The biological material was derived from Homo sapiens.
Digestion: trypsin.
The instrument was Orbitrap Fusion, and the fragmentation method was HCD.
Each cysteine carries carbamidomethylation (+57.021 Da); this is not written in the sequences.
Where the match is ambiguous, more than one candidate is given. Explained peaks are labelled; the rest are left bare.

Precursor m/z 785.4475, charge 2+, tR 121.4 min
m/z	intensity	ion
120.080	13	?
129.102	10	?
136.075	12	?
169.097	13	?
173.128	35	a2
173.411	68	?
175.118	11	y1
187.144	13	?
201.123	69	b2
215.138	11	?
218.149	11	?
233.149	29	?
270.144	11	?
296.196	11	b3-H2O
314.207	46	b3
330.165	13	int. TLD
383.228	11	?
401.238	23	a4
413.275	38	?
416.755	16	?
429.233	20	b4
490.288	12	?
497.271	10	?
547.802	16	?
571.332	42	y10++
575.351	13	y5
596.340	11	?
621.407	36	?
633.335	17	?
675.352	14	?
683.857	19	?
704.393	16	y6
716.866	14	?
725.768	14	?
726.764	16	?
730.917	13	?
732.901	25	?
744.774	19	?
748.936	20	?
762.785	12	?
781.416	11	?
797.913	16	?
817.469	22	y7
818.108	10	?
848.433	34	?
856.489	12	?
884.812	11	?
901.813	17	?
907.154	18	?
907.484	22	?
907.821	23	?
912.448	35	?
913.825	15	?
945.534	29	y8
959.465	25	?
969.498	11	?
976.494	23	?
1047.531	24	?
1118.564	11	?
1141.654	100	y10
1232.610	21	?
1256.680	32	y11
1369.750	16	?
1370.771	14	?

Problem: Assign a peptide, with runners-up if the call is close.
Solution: VTLDPVQLESSLLR
Assignment confidence: 99%
Probably mixed in: SLLVIPNTLAVNAAQDSTDLVAK [z=3] - y2 218.149, b4 413.275, y8 848.433, y9 976.494, y10 1047.531, y11 1118.564, y12 1232.610